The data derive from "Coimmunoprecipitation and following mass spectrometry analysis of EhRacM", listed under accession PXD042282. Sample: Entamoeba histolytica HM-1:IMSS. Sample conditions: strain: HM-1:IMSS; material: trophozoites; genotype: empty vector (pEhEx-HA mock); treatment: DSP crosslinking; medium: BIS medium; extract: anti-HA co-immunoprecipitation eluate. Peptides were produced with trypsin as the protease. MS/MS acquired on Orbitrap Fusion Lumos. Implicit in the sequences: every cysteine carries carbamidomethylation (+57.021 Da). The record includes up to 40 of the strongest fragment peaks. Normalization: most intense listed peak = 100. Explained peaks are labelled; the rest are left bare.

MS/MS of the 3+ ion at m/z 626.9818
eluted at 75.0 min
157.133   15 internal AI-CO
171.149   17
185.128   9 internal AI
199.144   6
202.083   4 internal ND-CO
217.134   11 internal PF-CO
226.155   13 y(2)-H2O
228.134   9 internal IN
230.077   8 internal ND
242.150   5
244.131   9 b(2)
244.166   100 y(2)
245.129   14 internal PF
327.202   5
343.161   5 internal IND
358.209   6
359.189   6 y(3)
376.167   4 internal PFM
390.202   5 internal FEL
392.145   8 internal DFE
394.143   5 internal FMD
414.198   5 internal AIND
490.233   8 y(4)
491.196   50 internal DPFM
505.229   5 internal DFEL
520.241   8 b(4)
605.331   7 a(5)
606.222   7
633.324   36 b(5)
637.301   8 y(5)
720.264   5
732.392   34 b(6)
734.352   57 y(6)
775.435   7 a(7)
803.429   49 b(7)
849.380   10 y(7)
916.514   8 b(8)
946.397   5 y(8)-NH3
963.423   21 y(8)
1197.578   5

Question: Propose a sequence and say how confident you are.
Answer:
1) KDFELVAINDPFMDPK | 99%

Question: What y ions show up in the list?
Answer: y2, y3, y4, y5, y6, y7 and y8.

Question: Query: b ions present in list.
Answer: b2, b4, b5, b6, b7 and b8.

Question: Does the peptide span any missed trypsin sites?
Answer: 1, located after K1.